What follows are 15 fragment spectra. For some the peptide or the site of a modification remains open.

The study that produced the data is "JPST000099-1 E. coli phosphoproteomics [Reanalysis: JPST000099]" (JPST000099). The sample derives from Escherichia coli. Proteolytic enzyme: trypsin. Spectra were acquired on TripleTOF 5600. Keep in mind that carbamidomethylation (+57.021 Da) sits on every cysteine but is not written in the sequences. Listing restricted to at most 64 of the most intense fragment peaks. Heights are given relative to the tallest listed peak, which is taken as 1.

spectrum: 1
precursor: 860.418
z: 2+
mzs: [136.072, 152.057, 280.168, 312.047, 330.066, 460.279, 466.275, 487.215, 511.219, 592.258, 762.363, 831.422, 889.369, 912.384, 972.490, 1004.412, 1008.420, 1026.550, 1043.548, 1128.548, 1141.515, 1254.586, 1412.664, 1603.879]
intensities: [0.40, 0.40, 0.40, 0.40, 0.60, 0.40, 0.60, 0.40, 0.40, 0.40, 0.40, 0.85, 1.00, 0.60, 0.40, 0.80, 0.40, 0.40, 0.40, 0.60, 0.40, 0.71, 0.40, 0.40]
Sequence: [Gln->pyro-Glu]-QVAAILHDPEASENDK
Match probability: 90%
Peak labels: 466.275 is b5 | 487.215 is y4-H2O | 592.258 is y5 | 831.422 is b8 | 1004.412 is y9 | 1128.548 is b11

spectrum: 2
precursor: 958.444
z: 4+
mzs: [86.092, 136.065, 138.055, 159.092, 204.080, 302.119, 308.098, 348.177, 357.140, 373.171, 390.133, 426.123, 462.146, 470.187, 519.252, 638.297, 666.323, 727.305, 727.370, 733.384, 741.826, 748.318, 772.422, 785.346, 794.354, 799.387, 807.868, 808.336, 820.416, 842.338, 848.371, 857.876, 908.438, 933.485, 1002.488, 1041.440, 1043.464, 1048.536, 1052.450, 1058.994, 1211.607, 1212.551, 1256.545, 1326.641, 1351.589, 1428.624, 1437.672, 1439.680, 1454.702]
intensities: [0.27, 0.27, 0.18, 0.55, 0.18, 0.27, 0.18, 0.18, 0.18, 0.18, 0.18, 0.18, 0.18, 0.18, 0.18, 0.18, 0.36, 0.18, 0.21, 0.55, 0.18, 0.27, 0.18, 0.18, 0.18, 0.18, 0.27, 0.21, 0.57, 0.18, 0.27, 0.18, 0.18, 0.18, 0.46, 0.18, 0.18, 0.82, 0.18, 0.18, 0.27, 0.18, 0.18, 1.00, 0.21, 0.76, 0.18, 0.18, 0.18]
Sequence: VVESNHPDYQSGDWVLGYSGWQDYDISSGDDLVK
Match probability: 60%
Peak labels: 159.092 is imm W | 666.323 is b6 | 733.384 is y7 | 807.868 is b14^2 | 820.416 is y8 | 848.371 is b15-H2O^2 | 933.485 is y9 | 1048.536 is y10 | 1058.994 is b19-NH3^2 | 1211.607 is y11 | 1256.545 is b11 | 1326.641 is y12 | 1428.624 is b13 | 1437.672 is y13-NH3 | 1454.702 is y13

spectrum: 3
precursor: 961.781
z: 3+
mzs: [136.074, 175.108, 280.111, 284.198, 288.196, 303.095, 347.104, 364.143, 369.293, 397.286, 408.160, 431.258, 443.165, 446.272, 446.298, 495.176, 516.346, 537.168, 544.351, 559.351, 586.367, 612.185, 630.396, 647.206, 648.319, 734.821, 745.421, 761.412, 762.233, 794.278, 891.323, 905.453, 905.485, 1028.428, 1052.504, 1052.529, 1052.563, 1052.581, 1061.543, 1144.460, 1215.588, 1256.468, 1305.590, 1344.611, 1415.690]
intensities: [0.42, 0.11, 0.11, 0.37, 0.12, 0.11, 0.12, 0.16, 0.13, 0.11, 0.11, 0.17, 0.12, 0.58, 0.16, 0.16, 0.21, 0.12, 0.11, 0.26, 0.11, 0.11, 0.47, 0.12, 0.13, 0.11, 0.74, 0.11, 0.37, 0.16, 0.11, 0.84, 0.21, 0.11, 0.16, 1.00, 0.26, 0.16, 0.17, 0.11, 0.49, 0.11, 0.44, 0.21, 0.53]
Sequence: LVALFGCGDQEDYAEYFCDALGTIR
Match probability: 99%
Peak labels: 136.074 is imm Y | 284.198 is b3 | 347.104 is CDA internal | 397.286 is b4 | 446.272 is y4 | 544.351 is b5 | 559.351 is y5 | 630.396 is y6 | 745.421 is y7 | 761.412 is b7 | 905.453 is y8 | 1052.529 is y9 | 1215.588 is y10 | 1305.590 is b12 | 1344.611 is y11 | 1415.690 is y12

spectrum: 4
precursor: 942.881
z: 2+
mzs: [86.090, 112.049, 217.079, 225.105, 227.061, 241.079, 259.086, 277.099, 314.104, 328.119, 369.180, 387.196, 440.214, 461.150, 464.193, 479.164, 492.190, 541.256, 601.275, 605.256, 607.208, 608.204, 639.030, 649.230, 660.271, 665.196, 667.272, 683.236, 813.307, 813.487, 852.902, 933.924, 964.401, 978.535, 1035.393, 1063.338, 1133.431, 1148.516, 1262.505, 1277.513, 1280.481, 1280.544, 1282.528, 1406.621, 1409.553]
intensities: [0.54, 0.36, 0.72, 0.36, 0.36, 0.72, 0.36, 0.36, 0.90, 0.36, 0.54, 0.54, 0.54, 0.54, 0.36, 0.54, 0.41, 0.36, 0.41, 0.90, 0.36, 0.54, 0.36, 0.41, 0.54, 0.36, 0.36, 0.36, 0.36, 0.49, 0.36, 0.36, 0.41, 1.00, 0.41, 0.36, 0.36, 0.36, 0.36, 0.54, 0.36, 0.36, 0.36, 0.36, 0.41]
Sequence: DAISAM[Oxidation]WDELEEDSEE
Match probability: 90%
Peak labels: 277.099 is y2 | 369.180 is b4-H2O | 440.214 is b5-H2O | 461.150 is y4-H2O | 479.164 is y4 | 492.190 is SAM[Oxidation]W internal | 541.256 is b6-CH4SO | 605.256 is b6 | 608.204 is y5 | 1035.393 is b9 | 1148.516 is b10 | 1277.513 is b11 | 1280.481 is y10

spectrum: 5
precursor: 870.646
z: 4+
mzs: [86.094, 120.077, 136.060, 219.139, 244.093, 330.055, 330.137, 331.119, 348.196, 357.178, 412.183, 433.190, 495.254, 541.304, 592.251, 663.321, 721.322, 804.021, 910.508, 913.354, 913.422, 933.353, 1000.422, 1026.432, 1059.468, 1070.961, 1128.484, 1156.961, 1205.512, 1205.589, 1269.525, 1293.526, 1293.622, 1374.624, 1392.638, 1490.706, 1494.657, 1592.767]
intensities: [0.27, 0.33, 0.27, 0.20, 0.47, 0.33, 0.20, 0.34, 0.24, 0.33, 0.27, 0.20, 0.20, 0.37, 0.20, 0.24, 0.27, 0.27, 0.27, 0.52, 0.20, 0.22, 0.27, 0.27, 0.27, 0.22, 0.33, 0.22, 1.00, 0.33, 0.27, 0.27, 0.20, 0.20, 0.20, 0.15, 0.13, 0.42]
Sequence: DQLLALANACPGDDSADCPIIENLSGCCHHR
Match probability: 90%
Peak labels: 86.094 is imm L/I | 244.093 is b2 | 357.178 is b3 | 541.304 is b5 | 592.251 is y4-NH3 | 804.021 is y21^3 | 910.508 is b9 | 913.354 is y7 | 1026.432 is y8 | 1070.961 is y18^2 | 1128.484 is y19^2 | 1156.961 is y20^2 | 1205.512 is y21^2 | 1269.525 is y10 | 1592.767 is y13

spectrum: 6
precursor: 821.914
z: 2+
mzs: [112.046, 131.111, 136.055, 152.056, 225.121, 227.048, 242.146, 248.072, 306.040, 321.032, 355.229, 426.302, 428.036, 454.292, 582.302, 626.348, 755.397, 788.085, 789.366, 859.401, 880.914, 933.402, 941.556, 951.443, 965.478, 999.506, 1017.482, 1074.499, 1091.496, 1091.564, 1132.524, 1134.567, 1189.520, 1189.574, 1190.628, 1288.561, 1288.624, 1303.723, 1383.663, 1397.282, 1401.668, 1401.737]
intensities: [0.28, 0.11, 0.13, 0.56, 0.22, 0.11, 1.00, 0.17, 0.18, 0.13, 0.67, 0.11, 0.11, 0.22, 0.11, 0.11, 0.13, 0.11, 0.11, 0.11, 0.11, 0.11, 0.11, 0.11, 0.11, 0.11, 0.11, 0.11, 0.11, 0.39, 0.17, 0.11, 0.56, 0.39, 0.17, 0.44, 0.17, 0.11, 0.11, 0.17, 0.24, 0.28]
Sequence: IQLVGDDLFVTNT[Phospho]K
Match probability: 55%
Competing matches: IQLVGDDLFVT[Phospho]NTK (prob. 35%)
The fragments leave the site open.
Peak labels under the best match: 225.121 is b2-NH3 | 242.146 is b2 | 355.229 is b3 | 626.348 is b6 | 789.366 is y6 | 1017.482 is y8 | 1189.520 is y10 | 1190.628 is y11-H3PO4 | 1288.561 is y11 | 1383.663 is y12-H2O | 1401.668 is y12

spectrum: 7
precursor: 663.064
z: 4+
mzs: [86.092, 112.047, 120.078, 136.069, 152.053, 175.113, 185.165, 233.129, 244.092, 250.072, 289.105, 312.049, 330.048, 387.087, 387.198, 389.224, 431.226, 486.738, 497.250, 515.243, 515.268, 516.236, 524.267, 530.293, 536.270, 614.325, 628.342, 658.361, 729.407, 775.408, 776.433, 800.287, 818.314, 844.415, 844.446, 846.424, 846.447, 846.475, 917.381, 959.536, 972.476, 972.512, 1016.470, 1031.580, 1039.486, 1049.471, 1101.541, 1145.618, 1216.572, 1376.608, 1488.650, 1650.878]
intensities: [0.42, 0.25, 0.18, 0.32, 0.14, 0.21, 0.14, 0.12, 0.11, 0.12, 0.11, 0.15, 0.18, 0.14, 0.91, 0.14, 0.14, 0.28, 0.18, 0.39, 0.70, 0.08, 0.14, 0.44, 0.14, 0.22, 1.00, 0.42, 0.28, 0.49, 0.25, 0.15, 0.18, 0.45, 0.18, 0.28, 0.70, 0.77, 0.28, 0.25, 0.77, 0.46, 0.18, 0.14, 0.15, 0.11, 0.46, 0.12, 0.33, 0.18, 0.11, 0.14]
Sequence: LPYGVQADEQDCQDAIAFIQPDR
Match probability: 99%
Peak labels: 120.078 is imm F | 244.092 is QD internal | 387.198 is y3 | 431.226 is b4 | 497.250 is y4-H2O | 530.293 is b5 | 628.342 is y5 | 658.361 is b6 | 729.407 is b7 | 775.408 is y6 | 844.415 is b8 | 846.447 is y7 | 959.536 is y8 | 1101.541 is b10 | 1145.618 is y10 | 1216.572 is b11

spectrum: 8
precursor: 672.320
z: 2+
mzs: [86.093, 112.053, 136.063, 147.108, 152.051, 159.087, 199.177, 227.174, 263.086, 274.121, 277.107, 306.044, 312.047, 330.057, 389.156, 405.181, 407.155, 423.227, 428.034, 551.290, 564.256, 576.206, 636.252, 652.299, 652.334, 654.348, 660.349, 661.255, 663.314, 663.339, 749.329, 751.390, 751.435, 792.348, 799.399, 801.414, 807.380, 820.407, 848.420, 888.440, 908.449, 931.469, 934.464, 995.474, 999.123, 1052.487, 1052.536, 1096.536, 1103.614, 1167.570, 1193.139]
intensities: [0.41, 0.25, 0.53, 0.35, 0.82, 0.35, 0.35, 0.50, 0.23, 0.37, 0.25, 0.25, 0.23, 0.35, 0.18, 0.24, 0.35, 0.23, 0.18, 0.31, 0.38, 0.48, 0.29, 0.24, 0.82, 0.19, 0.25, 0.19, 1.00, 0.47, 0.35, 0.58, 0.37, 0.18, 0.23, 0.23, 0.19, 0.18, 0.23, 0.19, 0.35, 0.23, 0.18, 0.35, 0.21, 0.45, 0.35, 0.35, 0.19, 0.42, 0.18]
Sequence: QYDWVTQFEK
Match probability: 99%
Peak labels: 274.121 is b2-H2O | 405.181 is QFE internal | 407.155 is b3 | 423.227 is y3 | 551.290 is y4 | 576.206 is b4-NH3 | 652.334 is y5 | 663.314 is precursor-H2O^2 | 751.390 is y6 | 1052.487 is y8

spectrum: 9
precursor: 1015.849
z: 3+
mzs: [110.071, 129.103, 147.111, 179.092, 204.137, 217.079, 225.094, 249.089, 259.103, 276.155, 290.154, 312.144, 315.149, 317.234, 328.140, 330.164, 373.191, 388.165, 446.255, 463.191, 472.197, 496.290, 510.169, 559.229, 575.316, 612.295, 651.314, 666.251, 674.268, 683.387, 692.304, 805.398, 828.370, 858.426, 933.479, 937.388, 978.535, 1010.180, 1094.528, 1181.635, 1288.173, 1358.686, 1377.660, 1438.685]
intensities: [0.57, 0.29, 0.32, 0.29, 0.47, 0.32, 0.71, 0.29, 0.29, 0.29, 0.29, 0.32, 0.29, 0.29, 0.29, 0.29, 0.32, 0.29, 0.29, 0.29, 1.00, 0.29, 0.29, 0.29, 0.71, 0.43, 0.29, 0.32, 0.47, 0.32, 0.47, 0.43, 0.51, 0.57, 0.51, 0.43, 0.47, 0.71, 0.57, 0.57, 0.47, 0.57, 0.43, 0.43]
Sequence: GNYHSVSITINATHIEQVETLYEELGK
Match probability: 90%
Peak labels: 110.071 is imm H | 129.103 is y1-H2O | 147.111 is y1 | 204.137 is y2 | 388.165 is YHS internal | 446.255 is y4 | 472.197 is b4 | 559.229 is b5 | 575.316 is y5 | 858.426 is b8 | 933.479 is b17^2 | 1010.180 is precursor-NH3^3 | 1358.686 is b13

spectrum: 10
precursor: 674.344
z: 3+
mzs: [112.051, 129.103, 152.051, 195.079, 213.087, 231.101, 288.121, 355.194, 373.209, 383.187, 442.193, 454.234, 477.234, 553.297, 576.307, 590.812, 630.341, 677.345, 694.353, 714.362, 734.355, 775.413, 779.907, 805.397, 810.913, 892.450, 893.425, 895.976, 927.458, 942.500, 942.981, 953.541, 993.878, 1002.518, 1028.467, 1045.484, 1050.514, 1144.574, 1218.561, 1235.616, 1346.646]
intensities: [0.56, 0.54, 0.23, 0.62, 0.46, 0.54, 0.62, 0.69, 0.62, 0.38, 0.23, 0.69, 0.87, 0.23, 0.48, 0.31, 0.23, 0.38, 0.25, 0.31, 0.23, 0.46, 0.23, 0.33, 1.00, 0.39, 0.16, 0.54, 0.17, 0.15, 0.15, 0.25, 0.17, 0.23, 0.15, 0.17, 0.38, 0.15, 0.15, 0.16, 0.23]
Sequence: ETGIASVKANGTSQTVKDNT
Match probability: 90%
Peak labels: 213.087 is b2-H2O | 231.101 is b2 | 288.121 is b3 | 383.187 is b4-H2O | 454.234 is b5-H2O | 477.234 is y4 | 576.307 is y5 | 677.345 is y6 | 714.362 is b15-H2O^2 | 775.413 is y15^2 | 805.397 is y7 | 810.913 is y16^2 | 892.450 is y8 | 895.976 is y18^2 | 942.500 is b19-H2O^2 | 942.981 is b19-NH3^2 | 1050.514 is y10 | 1218.561 is y12-NH3 | 1235.616 is y12 | 1346.646 is y13-NH3

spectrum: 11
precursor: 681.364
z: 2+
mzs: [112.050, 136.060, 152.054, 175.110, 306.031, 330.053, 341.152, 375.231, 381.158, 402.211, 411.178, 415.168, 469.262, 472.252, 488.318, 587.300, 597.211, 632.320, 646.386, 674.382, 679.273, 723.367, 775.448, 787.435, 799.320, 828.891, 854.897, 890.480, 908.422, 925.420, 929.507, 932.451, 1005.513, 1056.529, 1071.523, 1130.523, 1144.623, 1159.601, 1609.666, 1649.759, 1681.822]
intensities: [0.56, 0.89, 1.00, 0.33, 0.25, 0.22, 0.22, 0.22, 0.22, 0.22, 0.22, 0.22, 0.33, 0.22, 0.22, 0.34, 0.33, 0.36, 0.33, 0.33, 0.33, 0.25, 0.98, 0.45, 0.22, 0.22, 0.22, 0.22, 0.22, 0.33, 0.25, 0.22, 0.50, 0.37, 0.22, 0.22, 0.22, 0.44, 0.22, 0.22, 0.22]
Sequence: SLRDDTWVTLR
Match probability: 90%
Peak labels: 472.252 is b4 | 488.318 is y4 | 775.448 is y6 | 890.480 is y7 | 1005.513 is y8 | 1056.529 is b9-H2O

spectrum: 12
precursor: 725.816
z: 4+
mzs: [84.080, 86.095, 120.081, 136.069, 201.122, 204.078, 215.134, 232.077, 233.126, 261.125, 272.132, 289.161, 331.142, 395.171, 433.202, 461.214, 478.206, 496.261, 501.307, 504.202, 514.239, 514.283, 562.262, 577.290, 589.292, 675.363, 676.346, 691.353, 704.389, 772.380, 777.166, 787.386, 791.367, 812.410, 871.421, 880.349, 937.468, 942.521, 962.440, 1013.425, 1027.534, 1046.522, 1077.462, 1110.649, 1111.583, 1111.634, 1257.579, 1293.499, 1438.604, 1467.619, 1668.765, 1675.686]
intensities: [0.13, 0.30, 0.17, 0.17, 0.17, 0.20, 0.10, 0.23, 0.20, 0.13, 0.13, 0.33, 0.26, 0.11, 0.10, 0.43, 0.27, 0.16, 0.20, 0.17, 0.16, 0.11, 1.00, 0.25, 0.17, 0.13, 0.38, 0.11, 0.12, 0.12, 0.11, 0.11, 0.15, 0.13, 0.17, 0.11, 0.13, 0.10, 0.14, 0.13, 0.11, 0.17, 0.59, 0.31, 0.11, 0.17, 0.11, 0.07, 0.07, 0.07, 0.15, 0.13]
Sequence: CAVFVVEQNCPYQDIDGDDLTGDNR
Match probability: 90%
Peak labels: 86.095 is imm L/I | 120.081 is imm F | 204.078 is a2 | 232.077 is b2 | 261.125 is PY internal | 272.132 is y2-NH3 | 289.161 is y2 | 331.142 is b3 | 461.214 is y4 | 478.206 is b4 | 562.262 is y5 | 577.290 is b5 | 676.346 is b6 | 787.386 is b7-H2O | 1077.462 is y10 | 1467.619 is b12

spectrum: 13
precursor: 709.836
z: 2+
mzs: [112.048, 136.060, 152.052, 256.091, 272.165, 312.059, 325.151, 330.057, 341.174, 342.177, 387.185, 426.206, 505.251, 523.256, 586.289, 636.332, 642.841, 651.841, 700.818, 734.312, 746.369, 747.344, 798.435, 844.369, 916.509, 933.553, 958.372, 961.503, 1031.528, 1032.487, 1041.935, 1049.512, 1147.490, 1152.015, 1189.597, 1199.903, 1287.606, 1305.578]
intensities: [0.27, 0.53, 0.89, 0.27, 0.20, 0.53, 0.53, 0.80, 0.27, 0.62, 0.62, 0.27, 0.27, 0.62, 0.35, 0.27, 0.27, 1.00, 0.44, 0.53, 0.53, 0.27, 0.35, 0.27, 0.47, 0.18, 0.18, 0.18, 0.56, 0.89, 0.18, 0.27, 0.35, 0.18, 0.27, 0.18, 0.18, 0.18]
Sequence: LGTDGLQLYS[Phospho]SGK
Match probability: 50%
Competing matches: LGTDGLQLYSS[Phospho]GK (prob. 45%)
The fragments leave the site open.
Peak labels under the best match: 272.165 is b3 | 312.059 is S[Phospho]SG internal | 387.185 is b4 | 426.206 is b5-H2O | 523.256 is y5-H3PO4 | 636.332 is y6-H3PO4 | 700.818 is precursor-H2O^2 | 734.312 is y6 | 798.435 is b8 | 844.369 is y7-H2O | 961.503 is b9 | 1032.487 is y9 | 1049.512 is y10-H3PO4 | 1147.490 is y10 | 1305.578 is y12

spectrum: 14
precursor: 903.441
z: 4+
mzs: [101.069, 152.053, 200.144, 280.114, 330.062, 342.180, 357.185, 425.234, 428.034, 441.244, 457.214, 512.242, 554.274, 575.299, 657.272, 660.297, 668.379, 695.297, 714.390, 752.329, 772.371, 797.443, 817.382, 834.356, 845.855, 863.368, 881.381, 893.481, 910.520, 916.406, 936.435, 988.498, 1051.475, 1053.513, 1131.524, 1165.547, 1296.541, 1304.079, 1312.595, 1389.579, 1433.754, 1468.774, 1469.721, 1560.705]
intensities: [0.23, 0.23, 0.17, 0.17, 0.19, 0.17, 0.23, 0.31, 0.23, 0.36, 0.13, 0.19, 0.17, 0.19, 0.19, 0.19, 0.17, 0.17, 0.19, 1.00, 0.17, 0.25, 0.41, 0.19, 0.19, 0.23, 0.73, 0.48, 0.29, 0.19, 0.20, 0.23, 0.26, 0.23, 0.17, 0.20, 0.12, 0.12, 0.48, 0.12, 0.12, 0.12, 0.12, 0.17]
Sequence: QVNVNLELQQSSQNQVDSSSIFNGIEGAEM[Oxidation]SNK
Match probability: 90%
Peak labels: 101.069 is a1 | 200.144 is a2 | 342.180 is b3 | 441.244 is b4 | 668.379 is b6 | 695.297 is y6 | 752.329 is y7 | 863.368 is y8-H2O | 881.381 is y8 | 893.481 is b8-NH3 | 910.520 is b8 | 1051.475 is y10 | 1312.595 is y12 | 1468.774 is b13

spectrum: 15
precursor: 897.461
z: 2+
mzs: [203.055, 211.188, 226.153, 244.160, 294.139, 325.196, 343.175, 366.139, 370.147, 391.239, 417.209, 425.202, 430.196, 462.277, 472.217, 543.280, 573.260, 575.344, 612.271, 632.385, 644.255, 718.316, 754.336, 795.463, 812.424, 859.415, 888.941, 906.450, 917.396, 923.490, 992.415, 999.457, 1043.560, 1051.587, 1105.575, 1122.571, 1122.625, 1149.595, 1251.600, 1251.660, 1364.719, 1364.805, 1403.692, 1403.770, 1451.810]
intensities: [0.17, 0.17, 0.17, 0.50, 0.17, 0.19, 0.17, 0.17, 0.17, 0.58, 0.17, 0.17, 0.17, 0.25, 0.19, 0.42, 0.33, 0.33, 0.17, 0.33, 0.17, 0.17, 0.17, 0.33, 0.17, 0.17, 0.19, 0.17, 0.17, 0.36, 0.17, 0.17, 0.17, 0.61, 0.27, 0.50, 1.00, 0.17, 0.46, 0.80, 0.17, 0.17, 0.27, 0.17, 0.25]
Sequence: AVGDSLEAQQYGIAFPK
Match probability: 99%
Peak labels: 391.239 is y3 | 430.196 is b5 | 462.277 is y4 | 543.280 is b6 | 575.344 is y5 | 632.385 is y6 | 812.424 is y15^2 | 888.941 is precursor-NH3^2 | 923.490 is y8 | 999.457 is b10 | 1105.575 is y10-NH3 | 1122.625 is y10 | 1251.660 is y11 | 1364.719 is y12 | 1403.692 is b14